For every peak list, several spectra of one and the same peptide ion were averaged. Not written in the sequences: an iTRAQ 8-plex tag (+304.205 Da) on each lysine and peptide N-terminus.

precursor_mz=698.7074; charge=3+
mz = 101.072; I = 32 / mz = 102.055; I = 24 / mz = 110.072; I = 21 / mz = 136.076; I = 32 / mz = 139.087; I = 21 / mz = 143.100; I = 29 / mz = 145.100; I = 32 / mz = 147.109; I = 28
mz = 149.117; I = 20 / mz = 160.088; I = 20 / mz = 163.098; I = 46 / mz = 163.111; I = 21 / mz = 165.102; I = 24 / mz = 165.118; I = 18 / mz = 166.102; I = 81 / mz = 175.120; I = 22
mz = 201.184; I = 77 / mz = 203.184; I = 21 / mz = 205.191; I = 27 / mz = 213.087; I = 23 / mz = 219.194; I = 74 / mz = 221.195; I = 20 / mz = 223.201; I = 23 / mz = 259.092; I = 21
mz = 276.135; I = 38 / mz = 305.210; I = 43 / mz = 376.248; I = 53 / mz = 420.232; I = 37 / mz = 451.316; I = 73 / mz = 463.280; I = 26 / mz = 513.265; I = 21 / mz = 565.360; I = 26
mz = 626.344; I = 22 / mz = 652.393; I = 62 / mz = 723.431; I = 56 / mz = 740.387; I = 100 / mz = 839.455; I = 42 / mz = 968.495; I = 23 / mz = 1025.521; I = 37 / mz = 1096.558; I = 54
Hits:
1. ASYNVEGAFQASNK, probability 99%
PTMs: only the fixed ones
Molecular formula: C78[13C]14H144N24[15N]2O29
Theoretical neutral mass: 2093.1003 Da
Taxon: Escherichia coli
Order not shown by the fragments: F9-Q10
Identified fragments:
101.072: imm(Q)
102.055: imm(E)
136.076: imm(Y)
276.135: internal FQ
305.210: cleaved tag
376.248: b1
451.316: y1
463.280: b2
565.360: y2
626.344: b3
652.393: y3
723.431: y4
740.387: b4
839.455: b5
968.495: b6
1025.521: b7
1096.558: b8

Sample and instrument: Source species: Escherichia coli. Fragmentation used: HCD.